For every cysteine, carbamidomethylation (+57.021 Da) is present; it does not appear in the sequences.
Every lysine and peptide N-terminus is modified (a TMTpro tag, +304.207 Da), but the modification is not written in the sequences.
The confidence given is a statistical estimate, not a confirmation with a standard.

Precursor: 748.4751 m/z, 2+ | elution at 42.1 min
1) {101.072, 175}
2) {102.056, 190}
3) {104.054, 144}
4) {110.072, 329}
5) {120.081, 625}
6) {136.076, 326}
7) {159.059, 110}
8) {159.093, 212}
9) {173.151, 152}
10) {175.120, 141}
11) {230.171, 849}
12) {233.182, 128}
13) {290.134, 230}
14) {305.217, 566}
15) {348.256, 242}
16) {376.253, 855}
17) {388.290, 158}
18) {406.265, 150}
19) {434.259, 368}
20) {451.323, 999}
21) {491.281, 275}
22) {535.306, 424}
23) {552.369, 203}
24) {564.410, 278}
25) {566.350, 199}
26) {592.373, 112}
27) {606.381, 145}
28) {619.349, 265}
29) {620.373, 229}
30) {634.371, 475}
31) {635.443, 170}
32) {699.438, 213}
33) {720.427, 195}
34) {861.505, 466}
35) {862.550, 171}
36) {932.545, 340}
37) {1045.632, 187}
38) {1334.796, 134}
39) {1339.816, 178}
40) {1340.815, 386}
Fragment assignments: 451.32 (y1); 564.41 (y2); 635.44 (y3); 434.26 (b1); 535.31 (b2); 634.37 (b3); 861.51 (b5); 932.55 (b6); 1045.63 (b7); 406.27 (a1); 606.38 (a3); 102.06 (immonium E); 305.22 (whole tag)
Candidate sequences: {"ETVINALK": 0.90, "ETVLNALK": 0.05}
These differ only by I and L, which have the same mass.
Elemental formula: C55[13C]14H120N12[15N]4O19; Precursor error: +6.0 ppm; Order taken from the database: I4-N5

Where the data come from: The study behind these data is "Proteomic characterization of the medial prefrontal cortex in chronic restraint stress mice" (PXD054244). The sample originates from Mus musculus. Recorded for this sample: material: medial prefrontal cortex. Protein cleavage by trypsin. Mass spectrometer used: Orbitrap Fusion Lumos.